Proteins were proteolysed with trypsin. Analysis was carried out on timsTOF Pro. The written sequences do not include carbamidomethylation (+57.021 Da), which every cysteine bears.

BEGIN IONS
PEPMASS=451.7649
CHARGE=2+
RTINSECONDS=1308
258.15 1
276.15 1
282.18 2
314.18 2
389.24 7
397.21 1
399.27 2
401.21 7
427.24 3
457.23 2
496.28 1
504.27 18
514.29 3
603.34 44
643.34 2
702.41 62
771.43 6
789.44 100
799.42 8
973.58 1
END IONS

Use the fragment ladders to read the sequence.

At charge 2+, a precursor m/z of 451.7649 gives a neutral mass of 901.515 Da.

The y ladder begins at 19.018 (water plus a proton) and is read from the C-terminus:
y2 276.15: +257.13 = a gap that may be A + W, or E + K, or R + T (this step gives no order)
y3 389.24: +113.09 = L/I
y4 504.27: +115.03 = D
y5 603.34: +99.07 = V
y6 702.41: +99.07 = V
y7 789.44: +87.03 = S
Delta mass, final y ion to intact peptide (MH+): 113.08 = L/I

b ions, from the N-terminus, starting at a proton (1.007):
b(n) 399.27: +398.26 = an unresolved gap
b(n) 514.29: +115.02 = D
Beyond the last b ion, up to the whole peptide (MH+, less water): 370.22 = an unresolved gap

These steps get as far as LSVVDL<257.13>, leaving the gaps open. L stands for leucine or isoleucine, which have the same mass.

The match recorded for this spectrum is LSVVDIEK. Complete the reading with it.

The gap of 257.13 is EK, calculated 257.138.
The whole peptide comes to 901.512 Da, against 901.515 measured.

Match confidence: 0.99
Annotated peaks: 276.15 = y2+, 389.24 = y3+, 504.27 = y4+, 603.34 = y5+, 702.41 = y6+, 789.44 = y7+, 399.27 = b4+, 514.29 = b5+, 258.15 = y2-H2O+, 771.43 = y7-H2O+, 282.18 = b3-H2O+, 496.28 = b5-H2O+, 401.21 = internal SVVD, 457.23 = internal VDIE